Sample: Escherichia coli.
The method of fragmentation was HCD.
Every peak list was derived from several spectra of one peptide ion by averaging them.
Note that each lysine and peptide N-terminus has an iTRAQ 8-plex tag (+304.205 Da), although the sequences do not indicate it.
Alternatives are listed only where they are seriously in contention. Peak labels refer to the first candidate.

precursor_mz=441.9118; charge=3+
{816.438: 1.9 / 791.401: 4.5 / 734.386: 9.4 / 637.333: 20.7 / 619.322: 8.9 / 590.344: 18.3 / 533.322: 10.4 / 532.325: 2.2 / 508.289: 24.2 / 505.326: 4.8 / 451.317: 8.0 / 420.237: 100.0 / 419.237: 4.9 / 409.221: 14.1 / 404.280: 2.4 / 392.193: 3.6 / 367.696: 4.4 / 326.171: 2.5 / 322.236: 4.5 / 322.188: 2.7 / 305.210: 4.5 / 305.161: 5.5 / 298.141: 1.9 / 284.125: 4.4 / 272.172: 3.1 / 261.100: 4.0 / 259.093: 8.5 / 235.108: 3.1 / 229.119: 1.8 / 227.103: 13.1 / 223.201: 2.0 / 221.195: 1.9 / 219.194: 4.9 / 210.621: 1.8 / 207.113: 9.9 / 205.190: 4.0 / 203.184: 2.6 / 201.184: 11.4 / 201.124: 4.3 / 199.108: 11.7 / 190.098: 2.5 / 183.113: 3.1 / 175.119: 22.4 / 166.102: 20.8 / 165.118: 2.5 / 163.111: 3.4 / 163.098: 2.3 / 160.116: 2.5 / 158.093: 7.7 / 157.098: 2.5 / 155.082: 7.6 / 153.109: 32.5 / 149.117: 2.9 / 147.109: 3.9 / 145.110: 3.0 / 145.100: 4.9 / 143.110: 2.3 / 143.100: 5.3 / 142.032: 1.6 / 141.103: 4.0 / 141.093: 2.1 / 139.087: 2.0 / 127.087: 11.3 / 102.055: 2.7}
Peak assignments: 102.06 -> Imm-E, 127.09 -> int. GP-CO, 155.08 -> int. GP, 158.09 -> y(1)-NH3, 175.12 -> y(1), 199.11 -> int. PE-CO, 201.12 -> int. EV-CO, 207.11 -> int. SF-CO, 227.10 -> int. PE, 229.12 -> int. EV, 235.11 -> int. SF, 284.13 -> int. GPE, 305.16 -> y(2)-NH3, 305.21 -> whole tag, 322.19 -> y(2), 326.17 -> int. PEV, 367.70 -> y(6)++, 392.19 -> y(3)-NH3, 409.22 -> y(3), 420.24 -> b(1), 505.33 -> a(2), 508.29 -> y(4), 533.32 -> b(2), 590.34 -> b(3), 619.32 -> y(5)-H2O, 637.33 -> y(5), 734.39 -> y(6), 791.40 -> y(7), 816.44 -> b(5)
Candidate: DLGPEVSFR (confidence 99%)
Mods: only the fixed ones
Elemental formula: C52[13C]7H94N15[15N]O18
Calculated mass: 1322.7137 Da
Intensity explained: 66%